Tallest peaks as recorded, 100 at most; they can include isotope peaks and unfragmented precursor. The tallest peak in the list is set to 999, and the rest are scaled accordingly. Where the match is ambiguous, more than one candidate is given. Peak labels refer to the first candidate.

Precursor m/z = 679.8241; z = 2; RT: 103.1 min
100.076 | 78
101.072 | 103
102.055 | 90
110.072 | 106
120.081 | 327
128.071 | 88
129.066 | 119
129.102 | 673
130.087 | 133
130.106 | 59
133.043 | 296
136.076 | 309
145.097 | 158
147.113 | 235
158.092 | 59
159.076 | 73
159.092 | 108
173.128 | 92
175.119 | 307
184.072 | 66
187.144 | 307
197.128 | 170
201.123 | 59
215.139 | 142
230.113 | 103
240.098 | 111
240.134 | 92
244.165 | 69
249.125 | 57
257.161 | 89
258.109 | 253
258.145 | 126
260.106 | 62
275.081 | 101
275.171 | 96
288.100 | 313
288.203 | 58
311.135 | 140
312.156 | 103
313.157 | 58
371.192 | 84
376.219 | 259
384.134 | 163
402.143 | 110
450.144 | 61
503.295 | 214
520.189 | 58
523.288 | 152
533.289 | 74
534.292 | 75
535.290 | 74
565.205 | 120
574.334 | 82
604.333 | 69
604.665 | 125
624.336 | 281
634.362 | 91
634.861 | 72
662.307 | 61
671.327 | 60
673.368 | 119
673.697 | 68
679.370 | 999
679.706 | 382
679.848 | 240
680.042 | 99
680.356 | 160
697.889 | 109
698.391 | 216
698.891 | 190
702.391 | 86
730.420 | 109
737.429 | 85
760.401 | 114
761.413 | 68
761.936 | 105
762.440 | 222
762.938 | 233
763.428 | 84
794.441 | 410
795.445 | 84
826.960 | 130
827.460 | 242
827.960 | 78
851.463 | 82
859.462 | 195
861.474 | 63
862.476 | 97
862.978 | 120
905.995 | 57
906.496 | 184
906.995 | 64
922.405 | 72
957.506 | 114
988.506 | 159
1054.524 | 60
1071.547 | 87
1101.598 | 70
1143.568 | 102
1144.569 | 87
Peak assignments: y1 +K at 147.11; y2 +Q at 275.17; y3 +T at 376.22; y4 +F at 523.29; y5 +T at 624.34; y6 +L at 737.43; y7 +G at 794.44; y8 +Y at 957.51; y9 +N at 1071.55; b1 +(fo)-V at 128.07; b2 +C(cam) at 288.10; b3 +N at 402.14; b4 +Y at 565.21; y1-H2O at 129.10; y1-NH3 at 130.09; y2-H2O at 257.16; y2-NH3 at 258.15; y9-NH3 at 1054.52; b3-H2O at 384.13; a1 at 100.08; a2 at 260.11; Imm-Q at 101.07; Imm-F at 120.08; Imm-C(cam) at 133.04; Imm-Y at 136.08; y1-H2O 13C at 130.11; y7 13C at 795.45
First choice: (fo)-VC(cam)NYGLTFTQK (fairly high)
Mass error: +0.0 ppm | Bond coverage: 10 of 10 | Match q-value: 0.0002 | Stretches of unproven order: none

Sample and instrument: The biological material was derived from Mus musculus. The protease here was trypsin.